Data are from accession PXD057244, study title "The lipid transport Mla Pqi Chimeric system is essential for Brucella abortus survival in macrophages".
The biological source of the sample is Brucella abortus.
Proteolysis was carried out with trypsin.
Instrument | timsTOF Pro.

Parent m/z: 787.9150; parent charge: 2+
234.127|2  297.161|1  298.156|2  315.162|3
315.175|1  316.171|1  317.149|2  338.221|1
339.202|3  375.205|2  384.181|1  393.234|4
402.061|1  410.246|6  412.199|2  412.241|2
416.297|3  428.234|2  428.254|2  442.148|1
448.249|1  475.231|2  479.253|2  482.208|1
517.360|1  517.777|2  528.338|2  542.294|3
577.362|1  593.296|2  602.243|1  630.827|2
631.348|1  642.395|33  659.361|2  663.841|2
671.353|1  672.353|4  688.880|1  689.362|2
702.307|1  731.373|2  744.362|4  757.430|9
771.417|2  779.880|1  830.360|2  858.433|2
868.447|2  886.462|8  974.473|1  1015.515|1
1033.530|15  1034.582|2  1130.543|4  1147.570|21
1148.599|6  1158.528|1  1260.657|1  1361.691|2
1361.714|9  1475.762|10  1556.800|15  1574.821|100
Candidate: VNTINFEDPEKIR
Certainty: 0.99
Modified residues: none
Precursor error: +3.4 ppm
Backbone bonds with an ion: 9 of 12
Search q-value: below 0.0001
From protein: Transcription termination factor Rho (rho, Q57AJ4)
Species: Brucella abortus
Order taken from the database: P9-E10, K11-R13
Peak identities: 297.161 (b3-H2O), 315.162 (b3), 375.205 (INF internal), 410.246 (b4-H2O), 416.297 (y3), 428.254 (b4), 542.294 (b5), 630.827 (y10²⁺), 642.395 (y5), 671.353 (b6-H2O), 672.353 (y11-H2O²⁺), 689.362 (b6), 757.430 (y6), 868.447 (y7-H2O), 886.462 (y7), 1015.515 (y8-H2O), 1033.530 (y8), 1130.543 (y9-NH3), 1147.570 (y9), 1260.657 (y10), 1361.714 (y11), 1475.762 (y12), 1574.821 (precursor)